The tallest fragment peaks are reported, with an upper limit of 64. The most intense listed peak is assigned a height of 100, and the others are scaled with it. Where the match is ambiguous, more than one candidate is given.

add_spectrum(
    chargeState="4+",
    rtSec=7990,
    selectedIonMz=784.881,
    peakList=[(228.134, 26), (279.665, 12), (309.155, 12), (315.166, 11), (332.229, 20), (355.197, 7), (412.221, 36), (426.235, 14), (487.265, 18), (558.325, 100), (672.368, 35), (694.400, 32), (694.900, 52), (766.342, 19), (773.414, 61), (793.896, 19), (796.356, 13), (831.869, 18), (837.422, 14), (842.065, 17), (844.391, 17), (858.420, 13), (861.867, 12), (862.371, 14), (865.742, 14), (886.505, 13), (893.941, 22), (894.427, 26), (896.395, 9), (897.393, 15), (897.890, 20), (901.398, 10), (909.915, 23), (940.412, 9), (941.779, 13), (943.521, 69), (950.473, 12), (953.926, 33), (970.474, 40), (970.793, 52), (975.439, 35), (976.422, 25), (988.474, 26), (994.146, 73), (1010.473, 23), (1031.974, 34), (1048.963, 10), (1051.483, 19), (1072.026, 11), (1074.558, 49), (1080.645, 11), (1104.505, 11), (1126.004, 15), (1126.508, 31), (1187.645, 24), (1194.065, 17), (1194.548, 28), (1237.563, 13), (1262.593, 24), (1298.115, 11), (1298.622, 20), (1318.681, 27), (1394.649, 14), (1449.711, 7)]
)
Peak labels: no ion series assigned
Peptide call: unidentified

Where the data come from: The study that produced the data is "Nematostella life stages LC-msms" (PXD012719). Species sampled: Nematostella vectensis. Digestion was done with trypsin. The mass spectrometer used was Q Exactive, with HCD as the fragmentation method.